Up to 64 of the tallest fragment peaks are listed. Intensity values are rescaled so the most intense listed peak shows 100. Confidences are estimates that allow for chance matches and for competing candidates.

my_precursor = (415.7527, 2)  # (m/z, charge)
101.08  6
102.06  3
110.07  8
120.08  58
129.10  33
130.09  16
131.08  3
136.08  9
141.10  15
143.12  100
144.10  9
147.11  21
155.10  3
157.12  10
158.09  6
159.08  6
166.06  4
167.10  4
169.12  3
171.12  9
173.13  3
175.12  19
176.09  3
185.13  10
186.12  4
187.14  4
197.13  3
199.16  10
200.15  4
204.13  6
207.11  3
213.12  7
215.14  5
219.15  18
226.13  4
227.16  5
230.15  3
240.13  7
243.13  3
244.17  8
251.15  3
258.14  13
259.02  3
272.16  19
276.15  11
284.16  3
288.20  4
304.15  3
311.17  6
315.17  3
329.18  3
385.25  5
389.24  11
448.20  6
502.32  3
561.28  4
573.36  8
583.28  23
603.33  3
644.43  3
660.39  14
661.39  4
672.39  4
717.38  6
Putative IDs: {"[Carbamidomethyl]-ISAIIEK": 0.45, "[Carbamidomethyl]-ISAILEK": 0.45}
I/L variants: identical fragment masses.
Assignments (first sequence):
147.11,y1
276.15,y2
389.24,y3
502.32,y4
573.36,y5
660.39,y6
258.14,b2
329.18,b3
129.10,y1-H2O
130.09,y1-NH3
240.13,b2-H2O
311.17,b3-H2O
143.12,a1
230.15,a2
272.16,int. SAI
385.25,int. SAII
102.06,immonium E

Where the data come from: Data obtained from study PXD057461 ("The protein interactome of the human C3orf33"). The sample was prepared from Homo sapiens. The sample was digested using trypsin. Mass spectrometer used: Q Exactive.